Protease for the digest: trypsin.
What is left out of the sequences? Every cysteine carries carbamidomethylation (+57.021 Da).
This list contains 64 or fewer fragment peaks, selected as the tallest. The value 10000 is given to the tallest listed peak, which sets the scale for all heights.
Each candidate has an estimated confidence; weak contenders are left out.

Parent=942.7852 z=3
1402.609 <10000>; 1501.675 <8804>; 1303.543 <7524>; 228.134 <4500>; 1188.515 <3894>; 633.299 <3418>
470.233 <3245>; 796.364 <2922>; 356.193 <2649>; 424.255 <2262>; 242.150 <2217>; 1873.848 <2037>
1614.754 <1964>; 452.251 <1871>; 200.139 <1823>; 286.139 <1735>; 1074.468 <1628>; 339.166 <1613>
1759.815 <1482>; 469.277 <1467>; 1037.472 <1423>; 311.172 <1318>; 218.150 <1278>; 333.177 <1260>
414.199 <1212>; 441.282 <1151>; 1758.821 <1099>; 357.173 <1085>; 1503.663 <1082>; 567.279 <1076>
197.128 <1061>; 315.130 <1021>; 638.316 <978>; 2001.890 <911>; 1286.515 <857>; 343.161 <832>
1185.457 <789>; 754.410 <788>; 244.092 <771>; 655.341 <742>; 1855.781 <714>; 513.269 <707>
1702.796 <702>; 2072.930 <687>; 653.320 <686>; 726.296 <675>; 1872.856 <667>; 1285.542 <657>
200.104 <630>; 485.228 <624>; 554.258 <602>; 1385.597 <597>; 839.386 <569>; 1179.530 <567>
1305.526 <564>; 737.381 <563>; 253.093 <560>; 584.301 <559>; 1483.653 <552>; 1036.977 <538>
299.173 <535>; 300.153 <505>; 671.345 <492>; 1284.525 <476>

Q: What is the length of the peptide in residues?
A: The peptide is 26 residues long.

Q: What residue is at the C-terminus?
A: Lysine (K)

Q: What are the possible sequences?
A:
1. GALNIDAVAQDGSIVVDNMFYYHDAK, probability 99%

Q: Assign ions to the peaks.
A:
| m/z | ion |
|---|---|
| 218.150 | y2 |
| 333.177 | y3 |
| 470.233 | y4 |
| 633.299 | y5 |
| 796.364 | y6 |
| 1074.468 | y8 |
| 1188.515 | y9 |
| 1303.543 | y10 |
| 1402.609 | y11 |
| 1501.675 | y12 |
| 1614.754 | y13 |
| 1758.821 | y15 |
| 1873.848 | y16 |
| 2001.890 | y17 |
| 2072.930 | y18 |
| 1036.977 | y18^2 |
| 1179.530 | y21^2 |
| 242.150 | b3 |
| 356.193 | b4 |
| 469.277 | b5 |
| 584.301 | b6 |
| 655.341 | b7 |
| 754.410 | b8 |
| 200.139 | y2-H2O |
| 1285.542 | y10-H2O |
| 1286.515 | y10-NH3 |
| 1385.597 | y11-NH3 |
| 1483.653 | y12-H2O |
| 339.166 | b4-NH3 |
| 452.251 | b5-NH3 |
| 567.279 | b6-NH3 |
| 638.316 | b7-NH3 |
| 737.381 | b8-NH3 |
| 441.282 | a5 |
| 200.104 | AQ internal |
| 228.134 | LN internal |
| 244.092 | QD internal |
| 253.093 | HD internal |
| 286.139 | DAV internal |
| 299.173 | ALN internal |
| 300.153 | IDA internal |
| 315.130 | AQD internal |
| 343.161 | NID internal |
| 414.199 | NIDA internal |
| 1759.815 | y15+i |

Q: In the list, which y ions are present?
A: y2, y3, y4, y5, y6, y8, y9, y10, y11, y12, y13, y15, y16, y17, y18 and y21.

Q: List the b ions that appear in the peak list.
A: b3, b4, b5, b6, b7 and b8.